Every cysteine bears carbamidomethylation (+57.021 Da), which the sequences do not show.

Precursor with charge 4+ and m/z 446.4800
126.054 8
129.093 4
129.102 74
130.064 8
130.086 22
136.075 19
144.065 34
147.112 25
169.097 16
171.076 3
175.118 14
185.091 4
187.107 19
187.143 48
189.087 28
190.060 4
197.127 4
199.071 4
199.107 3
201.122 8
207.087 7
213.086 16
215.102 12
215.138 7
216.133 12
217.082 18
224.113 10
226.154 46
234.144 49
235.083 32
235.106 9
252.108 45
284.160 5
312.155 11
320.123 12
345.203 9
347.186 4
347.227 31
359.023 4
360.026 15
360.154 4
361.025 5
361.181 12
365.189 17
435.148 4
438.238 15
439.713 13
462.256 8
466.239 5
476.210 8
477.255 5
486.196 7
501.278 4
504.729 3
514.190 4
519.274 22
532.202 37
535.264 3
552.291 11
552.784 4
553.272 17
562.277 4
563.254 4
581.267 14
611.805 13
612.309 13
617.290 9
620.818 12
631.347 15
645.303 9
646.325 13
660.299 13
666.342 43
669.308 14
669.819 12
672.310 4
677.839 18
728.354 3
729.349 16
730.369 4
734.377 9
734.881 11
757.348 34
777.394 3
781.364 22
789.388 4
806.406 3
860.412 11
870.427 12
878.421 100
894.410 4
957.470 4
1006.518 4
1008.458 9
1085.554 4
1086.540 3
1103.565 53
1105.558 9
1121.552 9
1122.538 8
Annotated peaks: y1-H2O at 129.10, y1-NH3 at 130.09, y1 at 147.11, a2 at 187.11, b2 at 215.10, y2-H2O at 216.13, y2 at 234.14, int. DFG at 320.12, y3 at 347.23, int. PDF at 360.15, int. INH at 365.19, int. DFGD at 435.15, y8 2+ at 439.71, y4 at 462.26, int. TINH at 466.24, int. NHPK at 477.26, y5 at 519.27, int. PDFGD at 532.20, y10 2+ at 552.29, y11-H2O 2+ at 611.81, y11-NH3 2+ at 612.31, y11 2+ at 620.82, y6 at 666.34, y12 2+ at 677.84, y13 2+ at 734.38, y13 2+ 13C at 734.88, b7 at 777.39, y7 at 781.36, y8-H2O at 860.41, y8 at 878.42, y9 at 1006.52, y10-H2O at 1085.55, y10-NH3 at 1086.54, y10 at 1103.57
Possible peptides: {"VDTINHPKPDFGDISK": "99%"}
Modified residues: none
Molecular formula: C79H123N21O26
Calculated mass: 1781.8948 Da
Precursor mass error: -2.2 ppm
Matched intensity: 48%
Backbone bonds with an ion: 14 of 15
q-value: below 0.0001
Protein match: E2.7.3.3 (MEDL_17600, A0A8S3R8F7)
Position in protein: 89-104
Measured neutral mass: 1781.891 Da
Order not fixed by the main ion series: V1-D2

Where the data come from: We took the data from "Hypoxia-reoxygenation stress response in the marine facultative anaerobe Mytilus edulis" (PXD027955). Organism of origin: Mytilus edulis. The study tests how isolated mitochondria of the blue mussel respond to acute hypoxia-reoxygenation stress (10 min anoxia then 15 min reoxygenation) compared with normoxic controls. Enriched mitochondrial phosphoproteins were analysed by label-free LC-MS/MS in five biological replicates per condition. Recorded for this sample: material: digestive gland mitochondria; extract: phosphoprotein enrichment; treatment: hypoxia-reoxygenation (10 min anoxia, 15 min reoxygenation). Enzyme: trypsin. These spectra were measured on Q Exactive.